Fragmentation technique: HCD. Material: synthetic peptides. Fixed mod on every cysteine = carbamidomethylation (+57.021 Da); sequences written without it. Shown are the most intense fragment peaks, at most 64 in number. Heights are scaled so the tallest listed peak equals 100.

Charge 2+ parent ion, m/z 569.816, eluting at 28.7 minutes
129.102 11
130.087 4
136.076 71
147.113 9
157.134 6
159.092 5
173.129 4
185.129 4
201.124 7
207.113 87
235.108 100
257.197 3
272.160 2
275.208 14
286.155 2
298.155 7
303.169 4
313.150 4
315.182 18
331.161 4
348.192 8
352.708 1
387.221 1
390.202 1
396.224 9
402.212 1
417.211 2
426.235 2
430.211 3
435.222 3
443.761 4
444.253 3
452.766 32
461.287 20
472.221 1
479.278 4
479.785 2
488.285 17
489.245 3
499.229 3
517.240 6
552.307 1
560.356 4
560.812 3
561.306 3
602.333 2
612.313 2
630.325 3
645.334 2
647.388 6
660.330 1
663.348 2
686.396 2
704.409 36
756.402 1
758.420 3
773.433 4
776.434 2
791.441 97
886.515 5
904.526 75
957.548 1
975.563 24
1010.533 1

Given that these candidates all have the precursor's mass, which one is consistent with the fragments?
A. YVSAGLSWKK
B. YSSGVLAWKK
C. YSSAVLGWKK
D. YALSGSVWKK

Select D (YALSGSVWKK).

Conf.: 0.99
Matched peaks: 235.108 = b2 | 791.441 = y7 | 207.113 = a2 | 904.526 = y8 | 136.076 = immonium Y | 704.409 = y6 | 452.766 = y8^2 | 975.563 = y9 | 461.287 = y3 | 315.182 = internal-WK | 488.285 = y9^2 | 275.208 = y2 | 129.102 = y1-H2O | 147.113 = y1 | 396.224 = y7^2 | 348.192 = b3 | 201.124 = internal-LS | 157.134 = internal-AL-CO | 647.388 = y5 | 159.092 = immonium W | 886.515 = y8-H2O | 560.356 = y4 | 130.087 = y1-NH3 | 173.129 = internal-LS-CO | 773.433 = y7-H2O | 331.161 = internal-SGSV | 185.129 = internal-AL | 479.278 = y9-H2O^2 | 443.761 = y8-H2O^2 | 560.812 = precursor-H2O^2 | 435.222 = b4 | 561.306 = precursor-NH3^2 | 257.197 = y2-H2O | 430.211 = internal-GSVW | 272.160 = internal-ALS | 417.211 = b4-H2O | 286.155 = internal-VW | 686.396 = y6-H2O | 957.548 = y9-H2O | 660.330 = b7-H2O | 352.708 = y6^2 | 387.221 = y7-H2O^2